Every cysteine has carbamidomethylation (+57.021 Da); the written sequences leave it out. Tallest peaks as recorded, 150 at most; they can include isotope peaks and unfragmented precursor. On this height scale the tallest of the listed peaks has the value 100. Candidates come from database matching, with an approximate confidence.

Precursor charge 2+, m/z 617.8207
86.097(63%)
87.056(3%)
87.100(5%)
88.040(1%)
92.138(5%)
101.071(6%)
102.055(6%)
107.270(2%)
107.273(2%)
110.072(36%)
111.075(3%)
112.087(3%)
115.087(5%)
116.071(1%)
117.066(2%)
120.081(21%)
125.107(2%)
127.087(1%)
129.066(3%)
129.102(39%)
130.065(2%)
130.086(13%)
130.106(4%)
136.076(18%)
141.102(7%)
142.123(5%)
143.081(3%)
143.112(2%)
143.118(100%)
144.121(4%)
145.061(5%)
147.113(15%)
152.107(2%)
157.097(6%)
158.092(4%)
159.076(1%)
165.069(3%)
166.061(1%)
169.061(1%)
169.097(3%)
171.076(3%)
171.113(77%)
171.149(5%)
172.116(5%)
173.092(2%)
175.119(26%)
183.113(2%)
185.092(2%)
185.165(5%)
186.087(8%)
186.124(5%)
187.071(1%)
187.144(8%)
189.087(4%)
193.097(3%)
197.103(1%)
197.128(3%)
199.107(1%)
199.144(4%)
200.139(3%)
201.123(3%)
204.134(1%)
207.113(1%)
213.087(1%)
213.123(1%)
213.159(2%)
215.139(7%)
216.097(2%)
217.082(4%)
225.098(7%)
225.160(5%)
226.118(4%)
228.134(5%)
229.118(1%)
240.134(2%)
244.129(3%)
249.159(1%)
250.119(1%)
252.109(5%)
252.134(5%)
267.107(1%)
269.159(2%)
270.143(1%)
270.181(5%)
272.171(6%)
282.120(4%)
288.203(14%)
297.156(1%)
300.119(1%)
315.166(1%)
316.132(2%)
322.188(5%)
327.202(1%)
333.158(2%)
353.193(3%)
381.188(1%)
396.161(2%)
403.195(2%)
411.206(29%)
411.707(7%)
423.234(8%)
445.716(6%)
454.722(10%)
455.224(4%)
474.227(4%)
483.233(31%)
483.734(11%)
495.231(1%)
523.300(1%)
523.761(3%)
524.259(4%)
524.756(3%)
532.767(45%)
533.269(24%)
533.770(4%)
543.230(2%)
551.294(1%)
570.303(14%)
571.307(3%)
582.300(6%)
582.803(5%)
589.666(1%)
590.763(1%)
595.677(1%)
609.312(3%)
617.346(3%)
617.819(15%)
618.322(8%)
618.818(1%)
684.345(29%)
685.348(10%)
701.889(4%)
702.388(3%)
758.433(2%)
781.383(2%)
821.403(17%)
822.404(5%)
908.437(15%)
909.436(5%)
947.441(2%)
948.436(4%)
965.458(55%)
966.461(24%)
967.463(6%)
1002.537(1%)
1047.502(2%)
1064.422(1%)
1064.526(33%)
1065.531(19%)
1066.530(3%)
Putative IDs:
* AVVGSHNFTFR 99%
Modified residues: none
Chemical formula: C56H83N17O15
Error: +1.1 ppm
Intensity explained: 72%
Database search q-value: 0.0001
Order not fixed by the main ion series: none
Assignments:
87.056 N immonium
110.072 H immonium
111.075 H immonium isotope
112.087 R-NH3 immonium
117.066 internal GS-CO
120.081 F immonium
129.102 internal VG-CO
130.106 internal VG-CO isotope
143.118 a2
144.121 a2 isotope
145.061 internal GS
157.097 internal VG
158.092 y1-NH3
171.113 b2
171.149 internal VV-CO
172.116 b2 isotope
175.119 y1
197.103 internal SH-CO
199.144 internal VV
225.098 internal SH
226.118 internal VGS-H2O
244.129 internal VGS
252.109 internal HN
270.181 b3
282.120 internal GSH
322.188 y2
327.202 b4
381.188 internal VGSH
396.161 internal GSHN
411.206 y6++
411.707 y6++ isotope
423.234 y3
445.716 y7-H2O++
454.722 y7++
455.224 y7++ isotope
474.227 y8-H2O++
483.233 y8++
483.734 y8++ isotope
523.300 a6
523.761 y9-H2O++
524.259 y9-NH3++
524.756 y9-NH3++ isotope
532.767 y9++
533.269 y9++ isotope
533.770 y9++ 2nd isotope
551.294 b6
570.303 y4
571.307 y4 isotope
582.300 y10++
582.803 y10++ isotope
609.312 p-NH3++
617.819 p++
618.322 p++ isotope
618.818 p++ 2nd isotope
684.345 y5
685.348 y5 isotope
821.403 y6
822.404 y6 isotope
908.437 y7
909.436 y7 isotope
947.441 y8-H2O
948.436 y8-NH3
965.458 y8
966.461 y8 isotope
967.463 y8 2nd isotope
1047.502 y9-NH3
1064.526 y9
1065.531 y9 isotope
1066.530 y9 2nd isotope

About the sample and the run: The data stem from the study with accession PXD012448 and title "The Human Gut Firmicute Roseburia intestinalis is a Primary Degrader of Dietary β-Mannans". This sample is of Roseburia intestinalis L1-82 origin. Recorded for this sample: strain: L1-82; genome: PRJNA30005; medium: YCFA with 0.5% glucose; time: mid-exponential phase. enzyme=trypsin. Run on Q Exactive, fragmented with HCD.